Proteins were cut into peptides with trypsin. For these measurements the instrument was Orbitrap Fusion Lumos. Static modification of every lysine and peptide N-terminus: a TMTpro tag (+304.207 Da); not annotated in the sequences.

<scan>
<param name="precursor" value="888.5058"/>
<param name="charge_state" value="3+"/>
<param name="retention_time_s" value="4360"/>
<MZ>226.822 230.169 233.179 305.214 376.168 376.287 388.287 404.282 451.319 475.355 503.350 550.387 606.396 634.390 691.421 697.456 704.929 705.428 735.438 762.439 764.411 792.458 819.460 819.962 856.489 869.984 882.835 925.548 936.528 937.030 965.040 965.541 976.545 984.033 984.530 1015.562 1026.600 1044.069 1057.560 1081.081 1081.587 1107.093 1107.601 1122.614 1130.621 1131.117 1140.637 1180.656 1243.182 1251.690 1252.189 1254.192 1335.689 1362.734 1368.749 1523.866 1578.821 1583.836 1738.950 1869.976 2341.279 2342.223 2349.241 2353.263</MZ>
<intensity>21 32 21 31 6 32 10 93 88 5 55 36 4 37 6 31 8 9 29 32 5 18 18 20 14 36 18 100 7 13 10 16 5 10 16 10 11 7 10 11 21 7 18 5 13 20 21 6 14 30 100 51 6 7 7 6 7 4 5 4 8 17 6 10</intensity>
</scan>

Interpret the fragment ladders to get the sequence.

The precursor sits at m/z 888.5058 with charge 3+, so the neutral mass is 2662.496 Da.

Beginning at water plus a proton (19.018), read the y ions from the C-terminus:
y1 451.319: +432.301 = K(+304.21)
y2 550.387: +99.068 = V
y3 697.456: +147.069 = F
y5 925.548: +228.092 = a gap that fits D + L/I, or E + V, or M + P, or N + N (order open)
y6 1026.600: +101.052 = T
y7 1140.637: +114.037 = N
From the last y ion to the whole peptide (MH+): 1522.87 = an unassigned stretch

b series, N-terminal residue first, counted from a proton (1.007):
b1 404.282: +403.275 = V with the terminal +304.21
b2 503.350: +99.068 = V
b3 634.390: +131.040 = M
b4 735.438: +101.048 = T
b5 792.458: +57.020 = G
b7 976.545: +184.087 = a gap that fits P + S (order open)
b9 1523.866: +547.321 = a gap that fits D + K(+304.21) (order open)
b11 1738.950: +215.084 = a gap that fits N + T, or Q + S (order open)

Reading, N- to C-terminus: VVMTG{184.087}{547.321}NT{228.092}FVK (unresolved stretches are given as masses).

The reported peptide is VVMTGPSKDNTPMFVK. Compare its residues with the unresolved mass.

184.087 = PS (calculated 184.085)
547.321 = K[TMTpro]D (calculated 547.329)
228.092 = PM (calculated 228.093)
Its calculated mass is 2662.501 Da, and the precursor gives 2662.496.

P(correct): 0.99
Fragment assignments: intact tag (305.214); int PMF (376.168); a1 (376.287); b1 (404.282); y1 (451.319); a2 (475.355); b2 (503.350); y2 (550.387); a3 (606.396); b3 (634.390); y3 (697.456); b8++ (704.929); b8++ 13C (705.428); b4 (735.438); b9++ (762.439); b5 (792.458); b10++ (819.460); b10++ 13C (819.962); b11++ (869.984); parent-NH3+++ (882.835); y5 (925.548); y11++ (936.528); y11++ 13C (937.030); y12++ (965.040); y12++ 13C (965.541); b7 (976.545); b13++ (984.033); b13++ 13C (984.530); y13++ (1015.562); y6 (1026.600); b14++ (1057.560); y14++ (1081.081); y14++ 13C (1081.587); b15++ (1107.093); b15++ 13C (1107.601); y15++ (1130.621); y15++ 13C (1131.117); y7 (1140.637); b9 (1523.866); b11 (1738.950)